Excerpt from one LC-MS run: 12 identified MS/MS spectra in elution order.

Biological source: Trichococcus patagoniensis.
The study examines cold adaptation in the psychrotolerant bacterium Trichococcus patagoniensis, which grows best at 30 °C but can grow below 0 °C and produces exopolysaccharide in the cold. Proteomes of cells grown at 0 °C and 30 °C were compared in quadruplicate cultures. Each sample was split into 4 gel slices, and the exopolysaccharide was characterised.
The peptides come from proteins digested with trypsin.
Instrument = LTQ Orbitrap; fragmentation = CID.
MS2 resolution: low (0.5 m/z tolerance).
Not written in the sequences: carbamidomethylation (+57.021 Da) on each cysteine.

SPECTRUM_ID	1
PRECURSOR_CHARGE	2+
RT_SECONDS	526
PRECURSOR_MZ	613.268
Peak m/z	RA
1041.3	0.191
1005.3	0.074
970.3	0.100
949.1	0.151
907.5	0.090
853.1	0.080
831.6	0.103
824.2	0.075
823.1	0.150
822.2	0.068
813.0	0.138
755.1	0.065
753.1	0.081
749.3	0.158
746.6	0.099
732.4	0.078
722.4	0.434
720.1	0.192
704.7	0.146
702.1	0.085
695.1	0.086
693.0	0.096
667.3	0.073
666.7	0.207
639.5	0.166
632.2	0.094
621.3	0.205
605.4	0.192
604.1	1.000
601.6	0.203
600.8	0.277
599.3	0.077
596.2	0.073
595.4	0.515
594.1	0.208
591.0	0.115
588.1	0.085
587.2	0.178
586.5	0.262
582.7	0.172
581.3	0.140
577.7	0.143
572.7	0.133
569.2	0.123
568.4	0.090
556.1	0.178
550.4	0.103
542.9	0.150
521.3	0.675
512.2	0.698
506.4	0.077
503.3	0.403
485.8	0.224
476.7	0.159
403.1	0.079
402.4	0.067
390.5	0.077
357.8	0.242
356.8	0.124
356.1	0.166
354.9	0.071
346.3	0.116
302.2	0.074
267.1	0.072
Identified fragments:
y3 +NGR: 346.3
y4 +C: 506.4
y5 +D: 621.3
y6 +T: 722.4
y8 +M[Oxidation]T: 970.3
y8++: 485.8
y9 +A: 1041.3
y9++: 521.3
b4: 403.1
b6 +TT: 605.4
y5-H2O++: 302.2
y9-H2O++: 512.2
parent-H2O++: 604.1
Ranking:
* AIAM[Oxidation]TTDCNGR 0.99
Elemental formula: C46H80N16O19S2; Monoisotopic mass: 1224.5227 Da; Explained intensity: 36%; Protein: Phosphoribosylformylglycinamidine synthase subunit PurL (purL, A0A2T5IIH5); Residues whose order the peaks leave open: A1-I2, N9-R11

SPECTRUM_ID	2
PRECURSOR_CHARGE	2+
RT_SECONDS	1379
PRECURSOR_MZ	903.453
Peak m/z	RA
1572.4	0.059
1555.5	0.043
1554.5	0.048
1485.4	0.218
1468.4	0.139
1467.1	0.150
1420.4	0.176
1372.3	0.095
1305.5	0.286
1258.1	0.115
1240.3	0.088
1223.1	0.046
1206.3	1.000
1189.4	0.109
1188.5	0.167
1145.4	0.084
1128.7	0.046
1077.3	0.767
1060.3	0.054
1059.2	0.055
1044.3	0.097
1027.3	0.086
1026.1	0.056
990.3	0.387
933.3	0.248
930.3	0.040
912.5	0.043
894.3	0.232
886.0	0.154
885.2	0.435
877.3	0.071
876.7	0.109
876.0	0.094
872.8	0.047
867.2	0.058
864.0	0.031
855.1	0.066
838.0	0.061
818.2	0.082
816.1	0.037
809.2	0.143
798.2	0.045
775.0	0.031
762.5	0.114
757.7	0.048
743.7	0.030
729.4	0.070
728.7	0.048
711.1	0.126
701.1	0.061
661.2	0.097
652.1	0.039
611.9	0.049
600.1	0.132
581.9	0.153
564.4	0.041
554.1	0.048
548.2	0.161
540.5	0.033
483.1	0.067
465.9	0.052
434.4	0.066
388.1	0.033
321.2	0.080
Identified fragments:
y3 +SSK: 321.2
y5 +NL: 548.2
y6 +L: 661.2
y7 +T: 762.5
y8 +N: 876.0
y9 +G: 933.3
y10 +G: 990.3
y11 +S: 1077.3
y12 +E: 1206.3
y13 +V: 1305.5
y14 +D: 1420.4
y16++ +SQ: 818.2
b6: 600.1
b8 +ES: 816.1
b10 +GG: 930.3
b11 +N: 1044.3
b12 +T: 1145.4
b14 +LN: 1372.3
b15 +L: 1485.4
b16 +S: 1572.4
y11-H2O: 1059.2
y12-H2O: 1188.5
y16-H2O++: 809.2
b5-H2O: 483.1
b6-H2O: 581.9
b7-H2O: 711.1
b8-H2O: 798.2
b9-H2O: 855.1
b11-NH3: 1027.3
b13-H2O: 1240.3
b15-NH3: 1468.4
b16-H2O: 1554.5
a7: 701.1
parent-H2O++: 894.3
y12-H2O isotope: 1189.4
Ranking:
* LGSQDVESGGNTLNLSSK 0.99
Elemental formula: C73H124N22O31; Monoisotopic mass: 1804.8803 Da; Explained intensity: 73%; Protein: Peptide/nickel transport system substrate-binding protein (C8U37_12620, A0A2T5IAG4); Residues whose order the peaks leave open: L1-G2, S3-Q4, S17-K18

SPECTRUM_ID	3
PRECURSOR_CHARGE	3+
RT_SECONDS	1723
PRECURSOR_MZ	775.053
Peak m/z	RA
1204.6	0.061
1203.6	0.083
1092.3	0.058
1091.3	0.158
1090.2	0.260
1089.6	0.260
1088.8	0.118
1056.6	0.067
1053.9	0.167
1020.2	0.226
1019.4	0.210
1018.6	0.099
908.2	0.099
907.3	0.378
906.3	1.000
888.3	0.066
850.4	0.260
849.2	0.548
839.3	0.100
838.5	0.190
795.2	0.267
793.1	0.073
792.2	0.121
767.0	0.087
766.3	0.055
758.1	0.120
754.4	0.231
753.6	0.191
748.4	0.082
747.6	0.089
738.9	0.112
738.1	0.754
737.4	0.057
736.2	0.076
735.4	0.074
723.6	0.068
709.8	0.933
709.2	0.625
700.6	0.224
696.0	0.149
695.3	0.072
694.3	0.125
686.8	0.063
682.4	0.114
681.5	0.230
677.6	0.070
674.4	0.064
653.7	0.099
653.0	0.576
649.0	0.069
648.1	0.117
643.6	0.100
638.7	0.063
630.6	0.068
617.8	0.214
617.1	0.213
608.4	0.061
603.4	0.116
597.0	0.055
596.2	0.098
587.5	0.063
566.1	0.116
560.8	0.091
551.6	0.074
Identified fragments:
y6: 648.1
y8 +GS: 792.2
y9 +G: 849.2
y11 +IG: 1019.4
y16++: 767.0
b4: 566.1
b5 +K: 694.3
b9++: 560.8
b11++ +IA: 653.0
b13++ +IG: 738.1
b14++ +G: 766.3
b16++ +GS: 838.5
b20++: 1053.9
y15++ or b12++: 709.2
y10 or b7: 906.3
b21++ or y21++: 1088.8
b5 isotope: 695.3
y8 isotope: 793.1
Ranking:
* M[Oxidation]RDFKPDTIIAIGGGSPM[Oxidation]DAAK 0.99
Elemental formula: C99H163N27O33S2; Monoisotopic mass: 2322.1348 Da; Explained intensity: 43%; Protein: Aldehyde-alcohol dehydrogenase (C8U37_1337, A0A2T5I843); Residues whose order the peaks leave open: M1-F4, D7-I9, I10-A11, I12-G13, G15-S16, P17-A20, A21-K22

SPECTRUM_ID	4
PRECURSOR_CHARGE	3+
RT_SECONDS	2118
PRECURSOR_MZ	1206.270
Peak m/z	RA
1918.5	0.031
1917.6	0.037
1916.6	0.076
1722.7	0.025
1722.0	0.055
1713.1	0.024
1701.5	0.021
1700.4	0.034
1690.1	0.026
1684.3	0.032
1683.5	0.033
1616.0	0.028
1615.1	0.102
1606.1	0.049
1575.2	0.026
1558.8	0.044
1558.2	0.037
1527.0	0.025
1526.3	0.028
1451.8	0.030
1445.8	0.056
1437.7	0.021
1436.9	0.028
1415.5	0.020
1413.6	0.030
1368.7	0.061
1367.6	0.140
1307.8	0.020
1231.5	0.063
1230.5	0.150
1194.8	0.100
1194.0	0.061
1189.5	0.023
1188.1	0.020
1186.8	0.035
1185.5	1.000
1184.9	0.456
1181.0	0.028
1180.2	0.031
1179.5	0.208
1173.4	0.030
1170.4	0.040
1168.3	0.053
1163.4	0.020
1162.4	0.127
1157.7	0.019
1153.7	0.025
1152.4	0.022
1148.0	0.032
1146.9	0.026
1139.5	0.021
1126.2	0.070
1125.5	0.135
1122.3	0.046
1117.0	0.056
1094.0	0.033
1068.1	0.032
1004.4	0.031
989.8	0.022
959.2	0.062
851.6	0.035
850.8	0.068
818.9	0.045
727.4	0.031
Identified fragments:
y6: 727.4
y8 +NY: 1004.4
y10 +PE: 1230.5
y11 +H: 1367.6
y14++ +AM[Oxidation]D: 850.8
y24++: 1451.8
b11: 1189.5
b19++: 1068.1
b20++ +D: 1125.5
b21++ +H: 1194.0
b25++: 1445.8
b30++: 1722.0
y29-H2O+++: 1162.4
b21-H2O++: 1184.9
y27++ or b28++: 1615.1
y10 isotope: 1231.5
y11 isotope: 1368.7
Ranking:
* GGHHLNVNVFNRETLLDAM[Oxidation]DHPENYPQLTIR 0.90
Elemental formula: C157H242N48O49S; Monoisotopic mass: 3615.7641 Da; Explained intensity: 37%; Protein: Formate acetyltransferase (C8U37_10827, A0A2T5IKY9); Residues whose order the peaks leave open: G1-V7, N8-N11, R12-D17, A18-M19, P22-E23, N24-Y25, P26-I30

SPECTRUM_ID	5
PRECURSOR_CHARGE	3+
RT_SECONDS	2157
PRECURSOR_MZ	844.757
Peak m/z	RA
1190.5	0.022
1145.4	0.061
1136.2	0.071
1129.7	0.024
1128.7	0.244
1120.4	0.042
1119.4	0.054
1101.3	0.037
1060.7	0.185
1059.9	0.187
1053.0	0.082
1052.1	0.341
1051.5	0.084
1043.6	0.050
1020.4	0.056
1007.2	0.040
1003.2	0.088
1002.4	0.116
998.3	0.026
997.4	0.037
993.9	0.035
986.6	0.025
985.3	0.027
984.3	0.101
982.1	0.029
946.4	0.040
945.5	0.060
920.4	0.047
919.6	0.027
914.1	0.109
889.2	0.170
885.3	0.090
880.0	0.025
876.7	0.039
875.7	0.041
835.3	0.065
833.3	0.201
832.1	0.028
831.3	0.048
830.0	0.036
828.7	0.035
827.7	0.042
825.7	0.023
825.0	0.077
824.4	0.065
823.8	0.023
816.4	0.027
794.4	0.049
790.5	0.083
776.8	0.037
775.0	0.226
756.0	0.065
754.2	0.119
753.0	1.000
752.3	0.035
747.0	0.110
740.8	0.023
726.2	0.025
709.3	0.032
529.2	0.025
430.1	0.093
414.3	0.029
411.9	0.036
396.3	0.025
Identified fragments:
y4: 430.1
y12++: 726.2
y13++ +P: 775.0
y14++ +V: 824.4
y15++ +E: 889.2
y16++ +L: 945.5
y17++ +N: 1002.4
y18++ +D: 1059.9
y19++ +H: 1128.7
y19+++: 753.0
b4: 529.2
b7 +NLE: 885.3
b8 +V: 984.3
b17++: 1052.1
b8 isotope: 985.3
Ranking:
* YIHDNLEVPIERVDYMDVSPK 0.99
Elemental formula: C113H174N28O36S; Monoisotopic mass: 2531.2366 Da; Explained intensity: 51%; Protein: DNA-directed RNA polymerase subunit beta (rpoB, A0A2T5IJE2); Residues whose order the peaks leave open: Y1-I2, I10-D17, V18-K21

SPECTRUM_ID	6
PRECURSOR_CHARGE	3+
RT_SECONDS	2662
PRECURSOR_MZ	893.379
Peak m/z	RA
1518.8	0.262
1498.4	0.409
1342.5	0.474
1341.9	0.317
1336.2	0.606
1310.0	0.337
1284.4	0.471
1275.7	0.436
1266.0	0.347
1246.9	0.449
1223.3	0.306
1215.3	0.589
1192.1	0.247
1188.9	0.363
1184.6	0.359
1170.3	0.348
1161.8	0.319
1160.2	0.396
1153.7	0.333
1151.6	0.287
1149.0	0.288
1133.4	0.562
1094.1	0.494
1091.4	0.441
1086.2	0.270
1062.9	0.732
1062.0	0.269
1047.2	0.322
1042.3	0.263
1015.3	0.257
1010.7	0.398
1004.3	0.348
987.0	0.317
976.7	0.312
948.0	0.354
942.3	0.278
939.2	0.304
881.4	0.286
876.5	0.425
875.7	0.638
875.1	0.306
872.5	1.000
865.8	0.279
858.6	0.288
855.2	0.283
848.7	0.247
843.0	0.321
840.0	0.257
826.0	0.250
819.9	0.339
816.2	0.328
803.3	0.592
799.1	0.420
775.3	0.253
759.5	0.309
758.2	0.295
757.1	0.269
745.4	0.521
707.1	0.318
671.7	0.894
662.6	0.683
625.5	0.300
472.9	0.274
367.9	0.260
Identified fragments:
y8: 1015.3
y11 +PTE: 1342.5
y11++: 671.7
y12++ +F: 745.4
y13++ +D: 803.3
Ranking:
* TEFLYMDSSDFPTEDEQFDAYK 0.90
Elemental formula: C120H164N24O44S; Monoisotopic mass: 2677.1054 Da; Explained intensity: 11%; Protein: Phosphoenolpyruvate-protein phosphotransferase (C8U37_10192, A0A2T5IR09); Residues whose order the peaks leave open: T1-S9, P12-E14, D15-K22

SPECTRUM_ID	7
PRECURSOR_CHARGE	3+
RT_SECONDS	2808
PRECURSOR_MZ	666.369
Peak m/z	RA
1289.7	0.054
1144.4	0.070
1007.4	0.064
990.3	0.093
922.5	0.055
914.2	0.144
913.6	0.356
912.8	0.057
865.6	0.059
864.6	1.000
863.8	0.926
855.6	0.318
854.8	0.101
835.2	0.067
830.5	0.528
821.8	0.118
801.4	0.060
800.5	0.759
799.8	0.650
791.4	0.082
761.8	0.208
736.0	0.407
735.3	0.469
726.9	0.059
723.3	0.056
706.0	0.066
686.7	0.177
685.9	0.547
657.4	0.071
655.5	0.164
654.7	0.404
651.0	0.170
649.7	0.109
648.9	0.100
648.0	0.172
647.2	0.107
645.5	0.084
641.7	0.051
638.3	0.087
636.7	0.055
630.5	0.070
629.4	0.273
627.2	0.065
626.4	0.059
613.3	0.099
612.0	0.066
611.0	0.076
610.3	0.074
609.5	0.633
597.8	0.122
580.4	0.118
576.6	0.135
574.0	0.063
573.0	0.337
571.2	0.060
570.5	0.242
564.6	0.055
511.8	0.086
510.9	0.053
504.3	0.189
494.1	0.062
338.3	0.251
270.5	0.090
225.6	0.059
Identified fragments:
y2 +YR: 338.3
y4 +LE: 580.4
y8: 1007.4
y8++: 504.3
y9 +H: 1144.4
y9++: 573.0
y10++ +L: 629.4
y11++ +L: 685.9
y12++ +V: 735.3
y13++ +E: 799.8
y14++ +Q: 863.8
y14+++: 576.6
y15++ +V: 913.6
y15+++: 609.5
b6: 627.2
b12: 1289.7
b12++: 645.5
b15++ +KLE: 830.5
b6-NH3: 610.3
b7-NH3: 723.3
Ranking:
* GNVQEVLLHGLEKLEYR 0.99
Elemental formula: C89H145N25O27; Monoisotopic mass: 1996.0742 Da; Explained intensity: 47%; Protein: Glutamine--fructose-6-phosphate aminotransferase [isomerizing] (glmS, A0A2T5INW7); Residues whose order the peaks leave open: G1-N2, G10-E12, L14-E15, Y16-R17

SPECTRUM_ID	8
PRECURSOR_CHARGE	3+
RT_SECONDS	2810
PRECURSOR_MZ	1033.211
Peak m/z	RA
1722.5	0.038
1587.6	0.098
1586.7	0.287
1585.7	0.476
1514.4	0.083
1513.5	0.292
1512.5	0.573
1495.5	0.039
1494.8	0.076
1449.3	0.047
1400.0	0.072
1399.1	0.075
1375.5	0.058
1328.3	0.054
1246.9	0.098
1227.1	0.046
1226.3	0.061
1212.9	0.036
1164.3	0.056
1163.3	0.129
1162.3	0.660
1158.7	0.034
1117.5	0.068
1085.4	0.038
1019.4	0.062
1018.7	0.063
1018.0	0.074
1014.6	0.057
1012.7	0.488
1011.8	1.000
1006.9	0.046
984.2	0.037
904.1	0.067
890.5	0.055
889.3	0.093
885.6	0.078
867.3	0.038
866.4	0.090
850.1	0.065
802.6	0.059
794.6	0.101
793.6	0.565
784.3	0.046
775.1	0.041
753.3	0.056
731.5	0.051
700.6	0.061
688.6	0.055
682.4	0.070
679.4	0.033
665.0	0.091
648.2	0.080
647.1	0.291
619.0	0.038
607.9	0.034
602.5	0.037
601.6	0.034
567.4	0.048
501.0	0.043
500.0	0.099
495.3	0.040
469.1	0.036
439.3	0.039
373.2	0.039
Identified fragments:
y6: 731.5
y8 +SA: 889.3
y10 +VE: 1117.5
y12 +EE: 1375.5
y14 +PI: 1585.7
y14++: 793.6
y15++ +I: 850.1
y16++ +A: 885.6
y18++ +QD: 1006.9
y21++ +PNV: 1162.3
y22++ +K: 1226.3
b4: 500.0
b5 +F: 647.1
b9: 1085.4
b11 +QD: 1328.3
b11++: 665.0
b13 +AI: 1512.5
b13-NH3: 1495.5
b4 isotope: 501.0
b5 isotope: 648.2
b13 isotope: 1513.5
y14 isotope: 1586.7
Ranking:
* [Gln->pyro-Glu]-QLM[Oxidation]QFKPNVQDAIPIEEVESAESIVKR 0.99
Elemental formula: C136H221N35O45S; Monoisotopic mass: 3096.5802 Da; Explained intensity: 52%; Protein: Glutamate synthase (NADH) large subunit (C8U37_10539, A0A2T5IMV9); Residues whose order the peaks leave open: Q1-Q4, P7-V9, Q10-D11, P14-I15, V18-E19, S20-A21, E22-R27

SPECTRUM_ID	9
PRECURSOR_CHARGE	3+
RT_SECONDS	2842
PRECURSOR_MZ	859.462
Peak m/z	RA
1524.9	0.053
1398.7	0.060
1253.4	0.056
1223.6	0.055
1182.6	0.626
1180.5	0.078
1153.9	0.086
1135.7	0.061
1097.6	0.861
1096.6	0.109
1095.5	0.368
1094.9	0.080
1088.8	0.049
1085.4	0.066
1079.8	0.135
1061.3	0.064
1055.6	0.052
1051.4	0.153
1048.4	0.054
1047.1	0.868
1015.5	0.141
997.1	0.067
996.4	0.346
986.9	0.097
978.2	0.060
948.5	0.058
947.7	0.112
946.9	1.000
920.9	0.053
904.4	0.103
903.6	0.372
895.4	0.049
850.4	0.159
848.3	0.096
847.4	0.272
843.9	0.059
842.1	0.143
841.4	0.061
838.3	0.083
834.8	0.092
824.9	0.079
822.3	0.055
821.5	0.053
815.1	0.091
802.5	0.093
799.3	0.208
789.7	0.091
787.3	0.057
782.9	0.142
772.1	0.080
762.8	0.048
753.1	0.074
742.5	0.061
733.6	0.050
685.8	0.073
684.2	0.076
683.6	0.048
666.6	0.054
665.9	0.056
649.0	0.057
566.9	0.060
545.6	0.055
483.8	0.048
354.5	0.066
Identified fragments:
y13++: 753.1
y16++ +GDE: 903.6
y17++ +S: 946.9
y18++ +V: 996.4
y19++ +T: 1047.1
y20++ +T: 1097.6
y21++ +L: 1153.9
y22++ +G: 1182.6
b21++: 1079.8
y9-NH3: 1015.5
y22-H2O+++: 782.9
b7-H2O: 666.6
Ranking:
* LVGLTTVSGDEDIMIITDKGVMIR 0.90
Elemental formula: C111H194N28O37S2; Monoisotopic mass: 2575.3601 Da; Explained intensity: 52%; Protein: DNA gyrase subunit A (gyrA, A0A2T5IIJ2); Residues whose order the peaks leave open: L1-V2, G9-E11, D12-V21, M22-R24

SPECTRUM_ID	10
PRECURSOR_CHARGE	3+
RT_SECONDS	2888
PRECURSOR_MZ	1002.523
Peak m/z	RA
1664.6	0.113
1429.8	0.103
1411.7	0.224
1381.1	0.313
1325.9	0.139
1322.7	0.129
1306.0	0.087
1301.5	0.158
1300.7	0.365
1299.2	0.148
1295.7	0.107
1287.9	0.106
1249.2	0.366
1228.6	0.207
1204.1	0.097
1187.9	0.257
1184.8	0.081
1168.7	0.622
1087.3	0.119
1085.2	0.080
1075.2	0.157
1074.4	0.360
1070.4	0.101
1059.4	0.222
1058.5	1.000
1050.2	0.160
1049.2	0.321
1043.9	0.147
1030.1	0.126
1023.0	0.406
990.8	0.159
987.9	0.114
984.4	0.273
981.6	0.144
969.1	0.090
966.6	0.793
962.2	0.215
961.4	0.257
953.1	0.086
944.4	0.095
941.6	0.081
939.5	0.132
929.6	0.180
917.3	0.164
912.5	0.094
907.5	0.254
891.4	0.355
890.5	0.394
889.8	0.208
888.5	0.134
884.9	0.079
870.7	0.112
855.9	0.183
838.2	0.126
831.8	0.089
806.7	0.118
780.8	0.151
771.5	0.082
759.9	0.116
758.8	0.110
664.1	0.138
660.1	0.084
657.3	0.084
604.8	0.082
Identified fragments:
y8: 890.5
y9 +A: 961.4
y10 +L: 1074.4
y25++: 1300.7
b15++: 831.8
b16++ +N: 888.5
b17++ +G: 917.3
b18++ +V: 966.6
b19++ +L: 1023.0
b20++ +A: 1058.5
b21++ +G: 1087.3
b22++ +Y: 1168.7
b26++: 1381.1
y9-NH3: 944.4
Ranking:
* EYIPAVEAGLRDAM[Oxidation]ENGVLAGYPLVDVK 0.90
Elemental formula: C134H213N33O43S; Monoisotopic mass: 3004.5216 Da; Explained intensity: 41%; Protein: Elongation factor G (fusA, A0A2T5IP98); Residues whose order the peaks leave open: E1-I3, P4-E15, P23-D26, V27-K28

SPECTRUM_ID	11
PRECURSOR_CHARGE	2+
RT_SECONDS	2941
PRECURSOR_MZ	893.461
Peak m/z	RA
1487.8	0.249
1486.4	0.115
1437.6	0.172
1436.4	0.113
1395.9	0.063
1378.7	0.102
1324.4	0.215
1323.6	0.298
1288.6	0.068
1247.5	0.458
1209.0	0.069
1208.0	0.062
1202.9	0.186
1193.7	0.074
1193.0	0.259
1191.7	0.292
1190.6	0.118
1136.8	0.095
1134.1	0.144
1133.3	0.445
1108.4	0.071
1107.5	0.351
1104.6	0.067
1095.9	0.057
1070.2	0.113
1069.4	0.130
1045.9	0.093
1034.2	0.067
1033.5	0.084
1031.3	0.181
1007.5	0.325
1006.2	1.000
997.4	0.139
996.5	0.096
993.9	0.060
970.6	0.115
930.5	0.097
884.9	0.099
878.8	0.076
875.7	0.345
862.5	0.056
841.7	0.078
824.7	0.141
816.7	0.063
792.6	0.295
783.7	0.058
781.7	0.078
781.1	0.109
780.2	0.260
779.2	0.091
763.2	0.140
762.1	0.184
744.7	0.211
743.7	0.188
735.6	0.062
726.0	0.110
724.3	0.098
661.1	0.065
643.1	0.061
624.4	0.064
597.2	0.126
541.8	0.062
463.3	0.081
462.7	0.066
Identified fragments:
y9: 1107.5
y11 +DT: 1323.6
y12 +I: 1436.4
y13++ +F: 792.6
b4: 463.3
b6-H2O: 661.1
b7-H2O or y6-H2O: 762.1
y6 or b7: 780.2
y8 or b9: 1006.2
y9 isotope: 1108.4
Ranking:
* TTFIDTTPELFEFPK 0.99
Elemental formula: C85H124N16O26; Monoisotopic mass: 1784.8873 Da; Explained intensity: 27%; Protein: Pyruvate carboxylase (C8U37_10548, A0A2T5IMW3); Residues whose order the peaks leave open: D5-T6, T7-K15

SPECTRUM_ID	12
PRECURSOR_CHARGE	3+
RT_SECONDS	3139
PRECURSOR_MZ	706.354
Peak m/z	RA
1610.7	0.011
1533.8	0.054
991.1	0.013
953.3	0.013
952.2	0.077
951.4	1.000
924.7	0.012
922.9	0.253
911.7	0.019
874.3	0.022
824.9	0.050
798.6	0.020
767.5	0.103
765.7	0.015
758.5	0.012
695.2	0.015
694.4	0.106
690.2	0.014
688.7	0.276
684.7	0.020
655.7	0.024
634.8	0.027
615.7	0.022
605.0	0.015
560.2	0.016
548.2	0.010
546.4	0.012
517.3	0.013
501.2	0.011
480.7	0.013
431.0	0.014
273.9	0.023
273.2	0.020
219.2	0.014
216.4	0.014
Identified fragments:
y13: 1533.8
y13++: 767.5
y14++ +D: 824.9
y15++ +V: 874.3
y16++ +P: 922.9
y16+++: 615.7
y17++ +G: 951.4
y17+++: 634.8
b3 +SQG: 273.2
Ranking:
* SQGPVDPFSFGNLDSFFKK 0.90
Elemental formula: C99H141N23O29; Monoisotopic mass: 2116.0266 Da; Explained intensity: 66%; Protein: ATP-dependent Clp protease ATP-binding subunit ClpE (C8U37_10190, A0A2T5IR01); Residues whose order the peaks leave open: S1-Q2, P7-K19